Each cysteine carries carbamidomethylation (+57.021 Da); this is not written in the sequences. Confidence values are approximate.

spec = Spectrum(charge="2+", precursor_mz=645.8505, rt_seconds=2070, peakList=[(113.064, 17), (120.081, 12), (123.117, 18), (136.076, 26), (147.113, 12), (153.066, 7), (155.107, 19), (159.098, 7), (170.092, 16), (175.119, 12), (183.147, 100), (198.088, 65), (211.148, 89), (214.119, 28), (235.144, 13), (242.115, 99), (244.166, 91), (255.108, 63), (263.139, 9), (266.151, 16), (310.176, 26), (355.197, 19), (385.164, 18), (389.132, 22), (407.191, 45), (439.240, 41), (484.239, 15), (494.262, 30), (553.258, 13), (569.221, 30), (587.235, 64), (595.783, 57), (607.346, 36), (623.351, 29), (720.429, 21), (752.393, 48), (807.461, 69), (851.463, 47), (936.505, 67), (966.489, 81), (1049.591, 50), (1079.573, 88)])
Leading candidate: [Delta:H(2)C(2)]-TNLESILSYPK 85%
Mass error: -0.2 ppm
Bond coverage: 8 of 10
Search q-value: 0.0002
Precursor neutral mass: 1289.686 Da
Residues whose order the peaks leave open: T1-N2, S8-Y9
Fragment ions:
136.076	imm. Y
147.113	y1
214.119	a2
242.115	b2
244.166	y2
355.197	b3
484.239	b4
494.262	y4
553.258	b5-H2O
607.346	y5
720.429	y6
807.461	y7
936.505	y8
1049.591	y9

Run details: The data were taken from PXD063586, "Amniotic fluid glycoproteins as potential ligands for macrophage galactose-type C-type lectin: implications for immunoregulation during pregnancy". The sample comes from Homo sapiens. Conditions of this sample: material: amniotic fluid. The proteins had been digested by trypsin. The measurements were made on Orbitrap Exploris 480.